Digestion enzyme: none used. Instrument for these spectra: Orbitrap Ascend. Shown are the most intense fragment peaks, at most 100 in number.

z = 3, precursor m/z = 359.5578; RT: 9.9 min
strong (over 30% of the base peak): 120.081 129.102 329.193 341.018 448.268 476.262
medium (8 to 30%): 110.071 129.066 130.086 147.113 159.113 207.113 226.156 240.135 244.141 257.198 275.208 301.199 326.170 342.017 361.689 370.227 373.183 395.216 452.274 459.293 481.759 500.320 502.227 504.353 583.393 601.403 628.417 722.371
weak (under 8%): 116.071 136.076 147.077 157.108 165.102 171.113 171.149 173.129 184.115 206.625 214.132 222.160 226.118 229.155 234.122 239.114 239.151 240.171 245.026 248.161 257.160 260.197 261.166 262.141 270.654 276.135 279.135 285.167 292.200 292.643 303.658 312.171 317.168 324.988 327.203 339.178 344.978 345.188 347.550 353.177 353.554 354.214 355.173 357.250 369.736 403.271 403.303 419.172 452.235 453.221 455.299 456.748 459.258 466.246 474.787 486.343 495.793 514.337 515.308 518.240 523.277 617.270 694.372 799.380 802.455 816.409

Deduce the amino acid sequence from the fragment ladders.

The precursor is at m/z 359.5578, its charge is 3+, and its neutral mass is 1075.652 Da.

y series, C-terminal residue first, counted from water plus a proton (19.018):
y1 147.113: +128.095 = K
y2 275.208: +128.095 = K
y3 403.303: +128.095 = K
y4 504.353: +101.050 = T
y5 601.403: +97.050 = P
Interval from the last y ion to the full peptide (MH+): 475.26 = an unresolved gap

b ions in order from the N-terminus, measured from a proton (1.007):
b(n) 329.193: +328.186 = an unresolved gap
b(n) 476.262: +147.069 = F
b(n) 802.455: +326.193 = an unresolved gap
Difference between MH+ less water and the last b ion: 256.19 = tentatively K + K

Putting the steps together: (328.186 Da)FPTKKK. This is not a full sequence.

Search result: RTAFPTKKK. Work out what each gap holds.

328.186: RTA, 328.186 by calculation
Calculated mass 1075.650 Da; observed 1075.652 Da.

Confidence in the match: almost certain
Annotation: 120.081 -> immonium F, 129.102 -> y1-18, 130.086 -> y1-17, 147.113 -> y1, 165.102 -> b3^2, 257.198 -> y2-18, 275.208 -> y2, 292.200 -> y5-18^2, 301.199 -> a3, 312.171 -> b3-17, 327.203 -> internal-PTK, 329.193 -> b3, 353.554 -> precursor-18^3, 403.303 -> y3, 448.268 -> a4, 455.299 -> internal-PTKK, 476.262 -> b4, 486.343 -> y4-18, 504.353 -> y4, 583.393 -> y5-18, 601.403 -> y5, 802.455 -> b7